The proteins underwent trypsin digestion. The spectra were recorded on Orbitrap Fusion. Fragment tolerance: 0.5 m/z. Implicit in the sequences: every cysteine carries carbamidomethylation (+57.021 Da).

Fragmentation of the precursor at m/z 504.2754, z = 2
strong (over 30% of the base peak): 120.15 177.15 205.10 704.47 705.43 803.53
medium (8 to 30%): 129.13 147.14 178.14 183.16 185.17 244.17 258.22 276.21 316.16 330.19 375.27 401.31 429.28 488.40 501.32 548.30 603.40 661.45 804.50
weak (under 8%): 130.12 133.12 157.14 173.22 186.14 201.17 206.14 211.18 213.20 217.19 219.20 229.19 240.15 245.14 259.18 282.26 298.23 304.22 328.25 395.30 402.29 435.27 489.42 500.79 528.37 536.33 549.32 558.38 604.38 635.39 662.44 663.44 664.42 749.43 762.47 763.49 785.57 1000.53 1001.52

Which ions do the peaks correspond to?
y1	147.14
y3	375.27
y4	488.40
y5	603.40
y6	704.47
y7	803.53
b2	205.10
b3	304.22
y1-H2O	129.13
y2-H2O	258.22
y7-H2O	785.57
a2	177.15
y2 or a3	276.21
F immonium	120.15
y4 M+1	489.42
y5 M+1	604.38
y6 M+1	705.43
y7 M+1	804.50

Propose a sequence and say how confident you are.
GFVTDLVEK
Posterior probability: 0.99